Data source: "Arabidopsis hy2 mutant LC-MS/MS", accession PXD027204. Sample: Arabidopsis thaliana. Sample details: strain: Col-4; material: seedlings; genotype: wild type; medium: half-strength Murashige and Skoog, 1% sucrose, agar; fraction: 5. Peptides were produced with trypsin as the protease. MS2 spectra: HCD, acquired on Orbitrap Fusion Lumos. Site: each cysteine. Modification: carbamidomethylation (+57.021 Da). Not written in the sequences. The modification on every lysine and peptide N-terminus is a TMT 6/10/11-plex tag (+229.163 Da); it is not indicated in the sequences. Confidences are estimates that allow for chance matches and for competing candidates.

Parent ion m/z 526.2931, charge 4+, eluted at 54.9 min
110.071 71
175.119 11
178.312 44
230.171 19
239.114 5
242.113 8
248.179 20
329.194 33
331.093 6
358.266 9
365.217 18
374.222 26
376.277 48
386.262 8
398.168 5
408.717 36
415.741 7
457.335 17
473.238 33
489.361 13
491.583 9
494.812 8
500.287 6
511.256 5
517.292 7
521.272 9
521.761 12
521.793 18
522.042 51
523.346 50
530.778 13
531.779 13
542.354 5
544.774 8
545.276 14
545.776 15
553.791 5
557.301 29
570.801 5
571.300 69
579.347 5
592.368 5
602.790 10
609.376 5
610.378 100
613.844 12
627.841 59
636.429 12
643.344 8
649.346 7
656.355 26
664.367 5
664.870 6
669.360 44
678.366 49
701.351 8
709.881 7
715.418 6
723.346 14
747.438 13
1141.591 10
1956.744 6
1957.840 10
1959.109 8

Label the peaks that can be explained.
376.277 y1 +K, 523.346 y2 +F, 610.378 y3 +S, 747.438 y4 +H, 374.222 y4++, 579.347 y8++, 408.717 b5++, 473.238 b6++ +E, 521.761 b7++ +P, 1141.591 b8 +V, 571.300 b8++, 627.841 b9++ +L, 678.366 b10++ +T, 358.266 y1-H2O, 592.368 y3-H2O, 365.217 y4-H2O++, 415.741 y5-H2O++, 500.287 b2-NH3, 669.360 b10-H2O++, 521.793 precursor-H2O++++, 522.042 precursor-NH3++++, 239.114 internal TH, 110.071 immonium H, 230.171 intact tag

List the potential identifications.
MRPSDEPVLTHSFK
Match confidence: firm

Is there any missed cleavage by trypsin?
It has none.

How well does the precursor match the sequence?
The calculated m/z comes out at 526.2922, for an error of +1.8 ppm.

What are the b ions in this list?
b5, b6, b7, b8, b9 and b10.